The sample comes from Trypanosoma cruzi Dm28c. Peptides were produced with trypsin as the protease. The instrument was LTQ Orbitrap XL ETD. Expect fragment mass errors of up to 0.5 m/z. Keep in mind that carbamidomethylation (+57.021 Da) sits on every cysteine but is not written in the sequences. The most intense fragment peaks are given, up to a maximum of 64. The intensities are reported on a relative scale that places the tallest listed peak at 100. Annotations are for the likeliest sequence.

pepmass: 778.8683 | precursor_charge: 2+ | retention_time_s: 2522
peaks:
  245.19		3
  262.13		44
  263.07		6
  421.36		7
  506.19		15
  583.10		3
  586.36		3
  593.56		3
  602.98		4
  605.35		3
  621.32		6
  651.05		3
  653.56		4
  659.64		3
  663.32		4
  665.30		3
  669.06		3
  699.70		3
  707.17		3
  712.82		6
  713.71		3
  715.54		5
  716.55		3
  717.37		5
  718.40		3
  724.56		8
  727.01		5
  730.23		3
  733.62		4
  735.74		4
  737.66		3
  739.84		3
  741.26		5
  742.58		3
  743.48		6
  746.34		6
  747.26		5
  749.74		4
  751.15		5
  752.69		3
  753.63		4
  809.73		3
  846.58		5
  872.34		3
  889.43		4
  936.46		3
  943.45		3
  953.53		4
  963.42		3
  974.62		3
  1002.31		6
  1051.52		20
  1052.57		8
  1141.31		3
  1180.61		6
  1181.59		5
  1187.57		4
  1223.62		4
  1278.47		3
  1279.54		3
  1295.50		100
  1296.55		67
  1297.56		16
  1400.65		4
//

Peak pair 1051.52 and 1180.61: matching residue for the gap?
The residue matching the gap of 129.09 is glutamate (E), residue mass 129.04.

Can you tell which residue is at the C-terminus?
R = arginine.

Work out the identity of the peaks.
y2+ +SR	262.13
y4+ +ED	506.19
y5+ +D	621.32
b8+	936.46
b9+ +D	1051.52
b10+ +E	1180.61
b11+ +D	1295.50
y2-NH3+	245.19
y7-NH3+	889.43
y10-NH3+	1187.57
b11-NH3+	1278.47
b9+ isotope	1052.57
b11+ isotope	1296.55

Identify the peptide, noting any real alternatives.
#1 [-17.0265]-QQLGQLERDEDSR (0.99)

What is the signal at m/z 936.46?
The peak at m/z 936.46 is the ion b8+, which here means the first 8 residues (QQLGQLER), charge 1+.